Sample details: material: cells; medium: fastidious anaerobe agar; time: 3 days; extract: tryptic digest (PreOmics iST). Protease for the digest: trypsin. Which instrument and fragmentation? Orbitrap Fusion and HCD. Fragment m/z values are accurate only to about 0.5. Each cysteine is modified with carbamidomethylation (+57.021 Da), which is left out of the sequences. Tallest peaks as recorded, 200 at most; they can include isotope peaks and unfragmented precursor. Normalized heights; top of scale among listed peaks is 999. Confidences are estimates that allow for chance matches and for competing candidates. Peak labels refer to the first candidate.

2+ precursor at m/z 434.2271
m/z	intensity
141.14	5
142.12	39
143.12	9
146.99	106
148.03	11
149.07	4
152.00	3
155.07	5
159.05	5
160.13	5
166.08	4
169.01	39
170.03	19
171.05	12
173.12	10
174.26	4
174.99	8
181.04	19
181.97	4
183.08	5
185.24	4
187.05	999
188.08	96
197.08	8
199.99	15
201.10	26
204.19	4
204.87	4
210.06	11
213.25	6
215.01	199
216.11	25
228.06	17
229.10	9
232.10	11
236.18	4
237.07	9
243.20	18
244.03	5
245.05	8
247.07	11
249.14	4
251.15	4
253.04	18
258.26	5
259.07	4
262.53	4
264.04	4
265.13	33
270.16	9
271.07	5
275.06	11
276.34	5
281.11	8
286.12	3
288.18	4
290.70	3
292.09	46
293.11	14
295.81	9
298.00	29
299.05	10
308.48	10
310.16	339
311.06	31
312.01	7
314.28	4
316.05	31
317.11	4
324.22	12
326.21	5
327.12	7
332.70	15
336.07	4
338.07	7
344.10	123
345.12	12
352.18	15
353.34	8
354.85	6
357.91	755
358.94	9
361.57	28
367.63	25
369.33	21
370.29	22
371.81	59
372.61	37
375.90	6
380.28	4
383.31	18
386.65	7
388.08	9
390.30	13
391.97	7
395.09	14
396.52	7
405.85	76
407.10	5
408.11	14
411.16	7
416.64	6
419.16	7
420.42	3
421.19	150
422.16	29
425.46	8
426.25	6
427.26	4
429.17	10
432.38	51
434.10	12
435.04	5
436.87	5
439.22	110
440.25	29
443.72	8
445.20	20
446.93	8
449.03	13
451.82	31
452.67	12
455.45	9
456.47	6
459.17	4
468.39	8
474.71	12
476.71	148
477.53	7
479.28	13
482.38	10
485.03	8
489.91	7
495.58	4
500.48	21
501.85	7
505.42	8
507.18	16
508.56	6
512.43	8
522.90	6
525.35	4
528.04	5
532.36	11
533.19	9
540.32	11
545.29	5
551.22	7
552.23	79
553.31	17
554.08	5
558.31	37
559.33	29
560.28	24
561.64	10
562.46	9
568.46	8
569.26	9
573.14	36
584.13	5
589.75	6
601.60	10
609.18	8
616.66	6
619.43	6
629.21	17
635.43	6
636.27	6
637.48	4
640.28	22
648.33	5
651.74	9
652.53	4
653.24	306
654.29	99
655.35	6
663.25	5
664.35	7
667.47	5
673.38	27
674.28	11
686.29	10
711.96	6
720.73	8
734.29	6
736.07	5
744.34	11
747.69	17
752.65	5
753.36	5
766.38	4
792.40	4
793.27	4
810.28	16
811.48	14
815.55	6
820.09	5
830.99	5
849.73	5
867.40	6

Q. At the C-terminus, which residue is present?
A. Lysine (K).

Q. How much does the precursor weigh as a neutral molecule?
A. Evaluating 2 × (m/z − 1.00728) gives 866.440 Da.

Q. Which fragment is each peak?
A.
146.99 y1
187.05 a2
215.01 b2
292.09 y2-H2O
298.00 b3-H2O
310.16 y2
316.05 b3
421.19 y3-H2O
439.22 y3
440.25 y3 M+1
552.23 y4
553.31 y4 M+1
558.31 b5
653.24 y5
654.29 y5 M+1

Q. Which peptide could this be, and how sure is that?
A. DVTIEYK
ID confidence: very high
Alternatives: none in contention

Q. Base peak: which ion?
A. m/z 187.05 corresponds to a2, i.e. the first 2 residues (DV), charge 1+, minus CO.

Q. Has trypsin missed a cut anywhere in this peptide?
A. No site was missed.

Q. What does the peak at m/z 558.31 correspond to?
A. The peak at m/z 558.31 is assigned to b5, which represents the first 5 residues (DVTIE), charge 1+.